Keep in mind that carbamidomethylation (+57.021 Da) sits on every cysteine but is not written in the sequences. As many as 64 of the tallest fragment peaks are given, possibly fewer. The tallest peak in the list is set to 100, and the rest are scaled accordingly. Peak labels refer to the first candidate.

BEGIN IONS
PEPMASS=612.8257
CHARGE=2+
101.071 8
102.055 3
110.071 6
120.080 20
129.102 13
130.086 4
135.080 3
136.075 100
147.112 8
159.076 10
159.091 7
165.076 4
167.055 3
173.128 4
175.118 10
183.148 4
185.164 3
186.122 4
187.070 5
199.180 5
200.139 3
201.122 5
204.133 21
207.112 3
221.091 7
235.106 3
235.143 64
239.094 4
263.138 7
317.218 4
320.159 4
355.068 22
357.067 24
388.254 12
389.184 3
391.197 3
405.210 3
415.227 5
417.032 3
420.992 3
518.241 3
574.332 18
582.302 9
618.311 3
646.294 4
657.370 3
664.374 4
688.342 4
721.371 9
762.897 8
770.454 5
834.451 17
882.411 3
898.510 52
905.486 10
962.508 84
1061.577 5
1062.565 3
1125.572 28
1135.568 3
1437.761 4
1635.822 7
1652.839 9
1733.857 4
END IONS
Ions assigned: 147.112 y1 +K | 204.133 y2 +G | 317.218 y3 +L | 388.254 y4 +A | 574.332 y5 +W | 721.371 y6 +M(+15.99) | 834.451 y7 +L | 905.486 y8 +A | 962.508 y9 +G | 1125.572 y10 +Y | 263.138 b2 +VY | 320.159 b3 +G | 391.197 b4 +A | 129.102 y1-H2O | 130.086 y1-NH3 | 186.122 y2-H2O | 657.370 y6-CH4SO | 770.454 y7-CH4SO | 898.510 y9-CH4SO | 1061.577 y10-CH4SO | 235.143 a2 | 221.091 internal-YG | 389.184 internal-GALM(+15.99) | 405.210 internal-YGAL | 518.241 internal-ALM(+15.99)W | 136.075 Imm-Y | 159.091 Imm-W
Interpretation: VYGALM(+15.99)WALGK
Confidence: 0.99
Could also be: none
Modifications: oxidation on M6
Mass error: -0.3 ppm
Explained intensity: 68%
Backbone bonds with an ion: 10 of 10
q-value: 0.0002
Protein match: EH domain-containing protein 2 (EHD2, Q9NZN4)
Position in protein: 232-242
Observed mass: 1223.637 Da
Residues whose order the peaks leave open: none

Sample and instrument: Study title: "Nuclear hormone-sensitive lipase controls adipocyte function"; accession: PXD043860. organism=Homo sapiens. Protease: trypsin. The mass spectrometer was Q Exactive. The software merged each recognised isotope cluster into one peak at charge 1.